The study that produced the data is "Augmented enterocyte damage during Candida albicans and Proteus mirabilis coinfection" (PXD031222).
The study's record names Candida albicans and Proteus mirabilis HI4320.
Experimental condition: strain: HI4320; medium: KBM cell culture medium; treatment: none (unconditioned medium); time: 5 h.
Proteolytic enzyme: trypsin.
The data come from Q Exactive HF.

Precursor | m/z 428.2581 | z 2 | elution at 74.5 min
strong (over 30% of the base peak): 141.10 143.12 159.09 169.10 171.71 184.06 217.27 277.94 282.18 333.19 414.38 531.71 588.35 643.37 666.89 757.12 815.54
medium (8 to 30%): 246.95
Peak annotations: 333.19 (y2 +WK); 588.35 (y5 +ALA); 143.12 (a2); 282.18 (int IPA); 159.09 (Imm-W)
Top candidate: GIPALAWK, probability 90%
Explained intensity: 37%
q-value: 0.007
Protein match: Glutamate decarboxylase (gadB, B4EWN7)
Position in protein: 369-376
Neutral mass: 854.502 Da
Order not fixed by the main ion series: G1-P3, A4-A6, W7-K8